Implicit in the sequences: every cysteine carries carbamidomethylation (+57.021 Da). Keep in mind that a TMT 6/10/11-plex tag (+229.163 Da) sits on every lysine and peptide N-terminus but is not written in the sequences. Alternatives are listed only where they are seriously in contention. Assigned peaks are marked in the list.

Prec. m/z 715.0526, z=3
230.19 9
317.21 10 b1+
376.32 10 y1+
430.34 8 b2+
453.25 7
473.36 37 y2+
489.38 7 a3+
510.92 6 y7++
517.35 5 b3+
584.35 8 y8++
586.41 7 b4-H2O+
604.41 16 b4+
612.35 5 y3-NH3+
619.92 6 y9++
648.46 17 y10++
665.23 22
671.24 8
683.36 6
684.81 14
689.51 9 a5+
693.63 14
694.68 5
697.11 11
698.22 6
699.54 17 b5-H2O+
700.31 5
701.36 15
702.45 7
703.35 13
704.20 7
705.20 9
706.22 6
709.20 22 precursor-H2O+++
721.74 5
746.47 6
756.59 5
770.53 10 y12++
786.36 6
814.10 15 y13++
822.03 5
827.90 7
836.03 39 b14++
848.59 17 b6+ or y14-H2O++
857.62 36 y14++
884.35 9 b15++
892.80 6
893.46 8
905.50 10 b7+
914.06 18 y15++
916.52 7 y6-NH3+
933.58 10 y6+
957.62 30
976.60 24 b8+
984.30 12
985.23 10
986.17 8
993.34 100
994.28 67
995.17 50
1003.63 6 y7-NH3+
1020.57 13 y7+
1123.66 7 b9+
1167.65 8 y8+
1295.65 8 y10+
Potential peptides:
  SISSLMGAFSGSCRPK - firm, 99%
Modifications: only the fixed ones | Formula: C86[13C]8H157N23[15N]2O27S2 | Calculated monoisotopic mass: 2142.1331 Da | Matched intensity: 47% | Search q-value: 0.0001 | Protein: cGMP-inhibited 3',5'-cyclic phosphodiesterase 3B (PDE3B, Q13370) | Location: 382-397 | Protein's organism: Homo sapiens | Measured neutral mass: 2142.136 Da | Order taken from the database: L5-M6, G11-R14

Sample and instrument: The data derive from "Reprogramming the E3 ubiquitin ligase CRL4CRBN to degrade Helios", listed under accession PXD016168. Origin (species): Homo sapiens. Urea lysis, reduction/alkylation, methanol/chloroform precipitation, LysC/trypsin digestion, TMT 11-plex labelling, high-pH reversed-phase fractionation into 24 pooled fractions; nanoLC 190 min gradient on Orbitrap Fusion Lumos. Sample conditions: run type: fraction series; strain: Jurkat; material: cells; health: T-cell acute lymphoblastic leukemia cell line; time: 4 hours; tmt channels: vehicle (DMSO) x3, ALV1 1 µM, ALV2 1 µM; fraction: 10. Digest: trypsin. MS instrument: Orbitrap Fusion Lumos | fragmentation: CID. Fragments were measured at unit resolution, so match them within 0.5 m/z.